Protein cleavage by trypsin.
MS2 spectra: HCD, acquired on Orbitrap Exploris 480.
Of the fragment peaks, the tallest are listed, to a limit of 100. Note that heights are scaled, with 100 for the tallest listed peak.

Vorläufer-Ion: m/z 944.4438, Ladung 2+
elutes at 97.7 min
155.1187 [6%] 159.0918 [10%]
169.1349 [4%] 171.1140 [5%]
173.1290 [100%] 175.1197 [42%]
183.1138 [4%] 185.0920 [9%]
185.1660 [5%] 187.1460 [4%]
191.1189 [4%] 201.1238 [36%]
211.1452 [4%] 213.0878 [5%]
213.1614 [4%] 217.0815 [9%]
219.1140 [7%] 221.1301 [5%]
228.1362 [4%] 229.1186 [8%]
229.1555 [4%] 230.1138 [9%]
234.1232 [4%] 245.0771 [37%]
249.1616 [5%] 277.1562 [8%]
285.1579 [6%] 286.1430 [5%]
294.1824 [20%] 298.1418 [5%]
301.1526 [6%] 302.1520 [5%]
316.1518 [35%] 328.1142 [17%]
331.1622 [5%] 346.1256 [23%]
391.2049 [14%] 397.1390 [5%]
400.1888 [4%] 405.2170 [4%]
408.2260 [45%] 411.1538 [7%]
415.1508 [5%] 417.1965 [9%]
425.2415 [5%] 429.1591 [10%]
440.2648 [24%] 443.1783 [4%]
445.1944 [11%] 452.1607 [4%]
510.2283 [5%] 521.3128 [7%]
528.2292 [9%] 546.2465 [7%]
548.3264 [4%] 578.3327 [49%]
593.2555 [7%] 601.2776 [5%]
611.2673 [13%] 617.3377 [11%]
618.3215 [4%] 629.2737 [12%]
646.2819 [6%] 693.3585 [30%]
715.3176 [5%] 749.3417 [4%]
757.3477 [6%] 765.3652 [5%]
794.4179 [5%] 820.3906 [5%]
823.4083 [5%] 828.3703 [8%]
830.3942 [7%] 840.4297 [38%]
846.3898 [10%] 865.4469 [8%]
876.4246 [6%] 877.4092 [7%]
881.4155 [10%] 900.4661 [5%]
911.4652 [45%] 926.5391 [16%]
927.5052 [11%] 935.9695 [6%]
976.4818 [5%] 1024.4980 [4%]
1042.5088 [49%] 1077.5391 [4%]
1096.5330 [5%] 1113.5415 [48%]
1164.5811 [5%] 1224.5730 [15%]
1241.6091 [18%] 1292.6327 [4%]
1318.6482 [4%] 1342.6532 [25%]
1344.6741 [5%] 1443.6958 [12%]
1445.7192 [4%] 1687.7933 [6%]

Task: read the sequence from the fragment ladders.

Charge 2+ and m/z 944.4438 put the neutral mass of the precursor at 1886.873 Da.

y series, read from the C-terminus, starting from water plus a proton (19.018):
y2 294.1824: +275.1646 = a mass that would fit F + K
y3 408.2260: +114.0436 = N
y4 521.3128: +113.0868 = L/I
y5 578.3327: +57.0199 = G
y6 693.3585: +115.0258 = D
y7 840.4297: +147.0712 = F
y8 911.4652: +71.0355 = A
y9 1042.5088: +131.0436 = M
y10 1113.5415: +71.0327 = A
y11 1241.6091: +128.0676 = Q
y12 1342.6532: +101.0441 = T
y13 1443.6958: +101.0426 = T
From the last y ion up to MH+: 444.18 = an unresolved gap

b ladder, read from the N-terminal end, beginning with a proton (1.007):
b2 201.1238: +200.1165 = a mass that would fit L/I + S, or T + V
b3 316.1518: +115.0280 = D
b4 445.1944: +129.0426 = E
b5 546.2465: +101.0521 = T
b? 846.3898: +300.1433 = an unresolved gap

Partial sequence: [gap 200.1165]DETTQAMAFDGLN[gap 275.1646]. L is written for L/I.

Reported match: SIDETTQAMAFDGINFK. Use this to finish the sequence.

SI weighs 200.116, for the gap of 200.1165.
FK weighs 275.163, for the gap of 275.1646.
Peptide mass: 1886.872 Da (calculated).

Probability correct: 0.99
Ions assigned: internal GI at 171.11; a2 at 173.13; b2-H2O at 183.11; internal AF-CO at 191.12; b2 at 201.12; internal DE-CO at 217.08; internal AF at 219.11; internal IN at 228.14; internal ID at 229.12; internal TQ at 230.11; internal DE at 245.08; y2-NH3 at 277.16; internal GIN at 285.16; internal DGI at 286.14; y2 at 294.18; b3-H2O at 298.14; internal TQA at 301.15; b3 at 316.15; internal DET-H2O at 328.11; internal TTQ at 331.16; internal DET at 346.13; y3-NH3 at 391.20; y3 at 408.23; b4 at 445.19; y4 at 521.31; b5-H2O at 528.23; b5 at 546.25; y5 at 578.33; b6-H2O at 629.27; y6 at 693.36; b7-H2O at 757.35; y7-NH3 at 823.41; b8-H2O at 828.37; y7 at 840.43; b8 at 846.39; y8 at 911.47; y9-H2O at 1024.50; y9 at 1042.51; y10 at 1113.54; y11-NH3 at 1224.57; y11 at 1241.61; y12 at 1342.65; y13 at 1443.70